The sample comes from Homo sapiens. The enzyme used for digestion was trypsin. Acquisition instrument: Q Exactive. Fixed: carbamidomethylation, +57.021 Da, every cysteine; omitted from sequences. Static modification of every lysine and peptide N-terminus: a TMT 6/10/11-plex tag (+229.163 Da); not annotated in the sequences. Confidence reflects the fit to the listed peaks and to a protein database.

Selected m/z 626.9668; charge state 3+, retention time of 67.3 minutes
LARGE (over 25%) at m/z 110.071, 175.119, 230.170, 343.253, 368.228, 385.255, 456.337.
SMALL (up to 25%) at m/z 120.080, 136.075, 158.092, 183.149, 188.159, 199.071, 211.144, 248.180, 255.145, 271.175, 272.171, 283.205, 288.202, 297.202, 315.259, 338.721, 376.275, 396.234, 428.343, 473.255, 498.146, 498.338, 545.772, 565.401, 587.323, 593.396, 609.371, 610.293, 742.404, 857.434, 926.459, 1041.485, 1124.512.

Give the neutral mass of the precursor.
By the relation M = (m/z − 1.00728) × 3, M is 1877.879 Da.

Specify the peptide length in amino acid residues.
Its length is 13 residues.

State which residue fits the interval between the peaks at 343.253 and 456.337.
The separation is 113.084, consistent with leucine or isoleucine (L/I) at residue mass 113.084.

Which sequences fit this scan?
1. LLHM[+15.9949]DS[+79.9663]DDEIPIR (99%)

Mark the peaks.
immonium H 110.07
y1-NH3 158.09
y1 175.12
int. IP-CO 183.15
int. IP 211.14
intact tag 230.17
y2-NH3 271.18
y2 288.20
b3++ 297.20
a1 315.26
b1 343.25
y3-NH3 368.23
y3 385.26
a2 428.34
b2 456.34
y4 498.34
a3 565.40
b3 593.40
y5-H2O 609.37
y6 742.40
y7 857.43
y8-H3PO4 926.46
y9-H3PO4 1041.49

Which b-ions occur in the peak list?
b1, b2 and b3.

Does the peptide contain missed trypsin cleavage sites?
No.